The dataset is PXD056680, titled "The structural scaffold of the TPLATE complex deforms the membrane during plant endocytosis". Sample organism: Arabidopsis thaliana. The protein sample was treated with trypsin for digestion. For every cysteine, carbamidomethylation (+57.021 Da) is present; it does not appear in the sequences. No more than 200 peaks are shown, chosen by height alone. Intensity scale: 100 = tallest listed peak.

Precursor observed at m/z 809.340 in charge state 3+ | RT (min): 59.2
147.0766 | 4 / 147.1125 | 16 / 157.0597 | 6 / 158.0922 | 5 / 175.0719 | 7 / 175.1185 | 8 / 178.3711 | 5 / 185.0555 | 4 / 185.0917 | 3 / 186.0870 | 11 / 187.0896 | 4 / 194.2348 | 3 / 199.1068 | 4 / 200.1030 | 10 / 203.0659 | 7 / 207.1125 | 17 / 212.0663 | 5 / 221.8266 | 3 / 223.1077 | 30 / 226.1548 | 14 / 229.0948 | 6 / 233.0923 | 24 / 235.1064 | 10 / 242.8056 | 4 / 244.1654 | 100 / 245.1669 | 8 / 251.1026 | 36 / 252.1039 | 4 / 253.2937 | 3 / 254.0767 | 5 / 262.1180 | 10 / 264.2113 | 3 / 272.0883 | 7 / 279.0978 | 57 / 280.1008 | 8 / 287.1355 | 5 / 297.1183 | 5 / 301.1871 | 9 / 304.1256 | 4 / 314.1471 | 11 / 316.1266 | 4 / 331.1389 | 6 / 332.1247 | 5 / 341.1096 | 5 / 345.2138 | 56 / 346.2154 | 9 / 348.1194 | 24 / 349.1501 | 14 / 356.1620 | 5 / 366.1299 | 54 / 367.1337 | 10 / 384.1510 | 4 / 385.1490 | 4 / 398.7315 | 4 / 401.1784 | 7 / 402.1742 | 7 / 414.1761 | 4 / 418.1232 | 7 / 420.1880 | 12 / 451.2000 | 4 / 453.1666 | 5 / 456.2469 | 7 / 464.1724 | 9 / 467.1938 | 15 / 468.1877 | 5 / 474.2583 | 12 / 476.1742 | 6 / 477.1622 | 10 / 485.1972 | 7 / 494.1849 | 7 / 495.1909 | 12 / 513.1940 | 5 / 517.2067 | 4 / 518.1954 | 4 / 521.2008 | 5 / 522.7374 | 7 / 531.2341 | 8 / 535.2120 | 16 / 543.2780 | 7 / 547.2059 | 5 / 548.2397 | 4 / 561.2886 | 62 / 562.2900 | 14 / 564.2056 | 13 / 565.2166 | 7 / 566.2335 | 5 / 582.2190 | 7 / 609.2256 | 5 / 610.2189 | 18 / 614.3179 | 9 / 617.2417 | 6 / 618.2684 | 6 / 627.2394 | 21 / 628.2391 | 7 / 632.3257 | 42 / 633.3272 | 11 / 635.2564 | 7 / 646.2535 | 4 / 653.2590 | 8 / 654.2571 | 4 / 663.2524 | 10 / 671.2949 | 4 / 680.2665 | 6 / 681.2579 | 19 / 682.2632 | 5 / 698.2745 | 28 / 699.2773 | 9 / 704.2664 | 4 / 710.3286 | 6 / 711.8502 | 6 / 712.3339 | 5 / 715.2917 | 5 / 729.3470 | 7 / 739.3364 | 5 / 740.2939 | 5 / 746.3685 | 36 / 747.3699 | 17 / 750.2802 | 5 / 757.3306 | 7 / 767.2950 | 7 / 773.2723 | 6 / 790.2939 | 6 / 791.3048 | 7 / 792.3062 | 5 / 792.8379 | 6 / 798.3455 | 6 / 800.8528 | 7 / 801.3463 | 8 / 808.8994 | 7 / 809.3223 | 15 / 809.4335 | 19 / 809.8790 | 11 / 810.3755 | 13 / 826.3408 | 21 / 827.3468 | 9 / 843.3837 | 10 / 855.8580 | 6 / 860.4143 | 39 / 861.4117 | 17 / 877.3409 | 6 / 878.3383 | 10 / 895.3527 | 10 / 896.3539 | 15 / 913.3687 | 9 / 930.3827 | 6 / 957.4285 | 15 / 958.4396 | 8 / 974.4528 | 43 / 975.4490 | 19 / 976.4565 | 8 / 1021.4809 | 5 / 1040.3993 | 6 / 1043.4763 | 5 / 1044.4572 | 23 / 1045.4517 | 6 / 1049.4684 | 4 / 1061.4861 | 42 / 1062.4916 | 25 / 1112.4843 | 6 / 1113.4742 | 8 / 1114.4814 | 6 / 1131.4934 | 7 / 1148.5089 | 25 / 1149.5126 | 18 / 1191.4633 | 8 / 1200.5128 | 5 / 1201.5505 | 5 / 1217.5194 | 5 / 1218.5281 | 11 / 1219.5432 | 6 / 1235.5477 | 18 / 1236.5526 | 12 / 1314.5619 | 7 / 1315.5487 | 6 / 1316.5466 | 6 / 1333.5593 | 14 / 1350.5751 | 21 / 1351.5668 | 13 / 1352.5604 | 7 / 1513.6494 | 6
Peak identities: 147.1125 -> y(1) +K | 244.1654 -> y(2) +P | 345.2138 -> y(3) +T | 474.2583 -> y(4) +E | 561.2886 -> y(5) +S | 632.3257 -> y(6) +A | 746.3685 -> y(7) +N | 860.4143 -> y(8) +N | 974.4528 -> y(9) +N | 1061.4861 -> y(10) +S | 1148.5089 -> y(11) +S | 1235.5477 -> y(12) +S | 618.2684 -> y(12)^2+ | 1350.5751 -> y(13) +D | 1513.6494 -> y(14) +Y | 757.3306 -> y(14)^2+ | 800.8528 -> y(15)^2+ +S | 279.0978 -> b(2) +YD | 366.1299 -> b(3) +S | 513.1940 -> b(4) +F | 627.2394 -> b(5) +N | 698.2745 -> b(6) +A | 826.3408 -> b(7) +Q | 913.3687 -> b(8) +S | 1191.4633 -> b(10) +YD | 226.1548 -> y(2)-18 | 456.2469 -> y(4)-18 | 543.2780 -> y(5)-18 | 614.3179 -> y(6)-18 | 729.3470 -> y(7)-17 | 843.3837 -> y(8)-17 | 957.4285 -> y(9)-17 | 1043.4763 -> y(10)-18 | 1044.4572 -> y(10)-17 | 522.7374 -> y(10)-17^2+ | 1131.4934 -> y(11)-17 | 1217.5194 -> y(12)-18 | 1218.5281 -> y(12)-17 | 1333.5593 -> y(13)-17 | 855.8580 -> y(16)-18^2+ | 348.1194 -> b(3)-18 | 495.1909 -> b(4)-18 | 609.2256 -> b(5)-18 | 610.2189 -> b(5)-17 | 680.2665 -> b(6)-18 | 681.2579 -> b(6)-17 | 895.3527 -> b(8)-18 | 896.3539 -> b(8)-17 | 251.1026 -> a(2) | 798.3455 -> a(7) | 147.0766 -> internal SS-28 | 157.0597 -> internal SS-18 | 158.0922 -> internal NA-28 | 175.0719 -> internal SS | 185.0555 -> internal DS-18 | 186.0870 -> internal NA | 199.1068 -> internal TP | 200.1030 -> internal AQ | 203.0659 -> internal DS | 207.1125 -> internal SF-28 | 229.0948 -> internal NN | 235.1064 -> internal SF | 262.1180 -> internal FN | 287.1355 -> internal AQS | 314.1471 -> internal NAQ | 316.1266 -> internal SNN | 331.1389 -> internal SFN-18 | 349.1501 -> internal SFN | 401.1784 -> internal NAQS | 414.1761 -> internal NNNA | 420.1880 -> internal SFNA | 494.1849 -> internal QSYD | 187.0896 -> internal NA isotope | 245.1669 -> y(2) isotope | 252.1039 -> a(2) isotope | 280.1008 -> b(2) isotope | 346.2154 -> y(3) isotope | 367.1337 -> b(3) isotope | 562.2900 -> y(5) isotope | 628.2391 -> b(5) isotope | 633.3272 -> y(6) isotope | 682.2632 -> b(6)-17 isotope | 699.2773 -> b(6) isotope | 747.3699 -> y(7) isotope | 827.3468 -> b(7) isotope | 861.4117 -> y(8) isotope | 958.4396 -> y(9)-17 isotope | 975.4490 -> y(9) isotope | 976.4565 -> y(9) 2nd isotope | 1045.4517 -> y(10)-17 isotope | 1062.4916 -> y(10) isotope | 1149.5126 -> y(11) isotope | 1236.5526 -> y(12) isotope | 1351.5668 -> y(13) isotope | 1352.5604 -> y(13) 2nd isotope
Shortlist:
1. YDSFNAQSYDSSSNNNASETPK | 99%
PTMs: none
Elemental formula: C100H144N28O43
Theoretical neutral mass: 2424.9942 Da
Matched intensity: 71%
Backbone bonds with an ion: 20 of 21
Precursor neutral mass: 2424.998 Da
Residues the ladder does not order: Y1-D2